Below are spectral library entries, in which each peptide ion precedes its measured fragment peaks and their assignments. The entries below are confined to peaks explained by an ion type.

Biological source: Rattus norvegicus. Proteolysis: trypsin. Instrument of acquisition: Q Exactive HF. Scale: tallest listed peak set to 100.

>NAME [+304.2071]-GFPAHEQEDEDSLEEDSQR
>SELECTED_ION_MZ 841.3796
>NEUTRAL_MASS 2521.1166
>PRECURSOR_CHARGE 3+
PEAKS
110.071 ... 97 "imm(H)"; 175.119 ... 13 "y1";
390.210 ... 31 "y3"; 509.305 ... 35 "b2";
634.280 ... 11 "y5"; 649.400 ... 18 "a4";
677.395 ... 100 "b4"; 763.323 ... 17 "y6";
786.458 ... 22 "a5"; 814.454 ... 39 "b5";
943.497 ... 43 "b6"; 963.439 ... 42 "y8";
1071.555 ... 19 "b7"; 1078.465 ... 20 "y9";
1200.597 ... 12 "b8"; 1207.507 ... 24 "y10";
1315.625 ... 15 "b9"; 1322.536 ... 31 "y11";
1451.579 ... 25 "y12"; 1559.693 ... 12 "b11";
1562.615 ... 19 "y13-NH3"; 1579.639 ... 18 "y13";
1628.714 ... 10 "b12-H2O"; 1708.680 ... 18 "y14"
Match confidence: confident

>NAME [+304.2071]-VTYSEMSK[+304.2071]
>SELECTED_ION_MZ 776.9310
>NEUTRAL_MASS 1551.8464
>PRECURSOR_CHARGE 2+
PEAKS
305.215 ... 15 "intact tag"; 376.288 ... 13 "a1";
404.283 ... 27 "b1"; 451.320 ... 14 "y1";
505.331 ... 14 "b2"; 538.352 ... 13 "y2";
640.400 ... 4 "a3"; 668.394 ... 8 "b3";
669.393 ... 14 "y3"; 755.426 ... 8 "b4";
767.925 ... 4 "precursor-H2O²⁺"; 798.436 ... 7 "y4";
856.475 ... 3 "a5"; 866.458 ... 5 "b5-H2O";
884.467 ... 35 "b5"; 1015.510 ... 13 "b6";
1048.530 ... 10 "y6"; 1102.542 ... 7 "b7";
1149.578 ... 25 "y7"; 1552.853 ... 100 "precursor"
Match confidence: confident

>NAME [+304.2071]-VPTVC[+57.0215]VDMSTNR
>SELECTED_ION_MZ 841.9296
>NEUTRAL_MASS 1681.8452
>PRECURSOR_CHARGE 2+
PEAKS
175.119 ... 5 "y1"; 305.214 ... 14 "intact tag";
375.133 ... 2 "C[+57.0215]VD internal"; 376.288 ... 26 "a1";
404.283 ... 51 "b1"; 477.241 ... 2 "y4";
602.383 ... 3 "b3"; 608.282 ... 34 "y5";
672.302 ... 4 "PTVC[+57.0215]VD internal"; 701.452 ... 4 "b4";
723.309 ... 3 "y6"; 822.377 ... 3 "y7";
832.925 ... 2 "precursor-H2O²⁺"; 861.482 ... 2 "b5";
982.408 ... 6 "y8"; 1075.578 ... 6 "b7";
1081.477 ... 4 "y9"; 1182.524 ... 3 "y10";
1261.567 ... 5 "y11-H2O"; 1262.553 ... 6 "y11-NH3";
1279.577 ... 100 "y11"; 1682.852 ... 71 "precursor"
Match confidence: confident

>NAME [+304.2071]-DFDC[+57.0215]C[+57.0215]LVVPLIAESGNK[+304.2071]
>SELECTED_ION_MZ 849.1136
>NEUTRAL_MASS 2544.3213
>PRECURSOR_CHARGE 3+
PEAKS
120.081 ... 11 "imm(F)"; 183.149 ... 24 "PL-CO internal";
211.144 ... 36 "PL internal"; 305.215 ... 12 "intact tag";
324.229 ... 16 "PLI internal"; 420.242 ... 13 "b1";
451.320 ... 36 "y1"; 565.365 ... 13 "y2";
567.310 ... 14 "b2"; 622.385 ... 40 "y3";
682.338 ... 56 "b3"; 709.417 ... 53 "y4";
838.464 ... 45 "y5"; 842.368 ... 38 "b4";
909.497 ... 50 "y6"; 974.405 ... 10 "a5";
1002.399 ... 93 "b5"; 1022.582 ... 16 "y7";
1087.488 ... 17 "a6"; 1115.484 ... 100 "b6";
1214.552 ... 93 "b7"; 1232.719 ... 72 "y9";
1313.620 ... 54 "b8"
Match confidence: confident